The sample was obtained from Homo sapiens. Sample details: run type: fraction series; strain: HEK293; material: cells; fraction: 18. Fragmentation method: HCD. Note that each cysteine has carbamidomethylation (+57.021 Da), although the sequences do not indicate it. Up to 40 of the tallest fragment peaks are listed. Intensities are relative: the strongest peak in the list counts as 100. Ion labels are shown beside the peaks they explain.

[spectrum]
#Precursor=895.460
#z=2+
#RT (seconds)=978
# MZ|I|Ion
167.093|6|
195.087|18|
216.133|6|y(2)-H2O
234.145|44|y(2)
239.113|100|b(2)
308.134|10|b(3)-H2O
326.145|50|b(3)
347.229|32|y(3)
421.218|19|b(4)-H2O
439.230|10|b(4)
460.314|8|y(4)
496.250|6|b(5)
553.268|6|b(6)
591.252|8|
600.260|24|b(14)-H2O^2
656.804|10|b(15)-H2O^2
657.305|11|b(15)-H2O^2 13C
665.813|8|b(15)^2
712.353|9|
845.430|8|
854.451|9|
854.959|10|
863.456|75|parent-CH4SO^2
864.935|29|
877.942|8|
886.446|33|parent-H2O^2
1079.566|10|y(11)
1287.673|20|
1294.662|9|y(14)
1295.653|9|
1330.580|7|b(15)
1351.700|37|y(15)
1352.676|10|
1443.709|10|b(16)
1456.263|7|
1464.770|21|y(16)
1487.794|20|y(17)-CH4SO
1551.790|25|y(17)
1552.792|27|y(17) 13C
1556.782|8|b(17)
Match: THSLGGGTGSGM[+15.9949]GTLLLSK - 0.50 / THSLGGGTGSGM[+15.9949]GTLLISK - 0.50
These differ only by I and L, which have the same mass.
Measured neutral mass: 1788.905 Da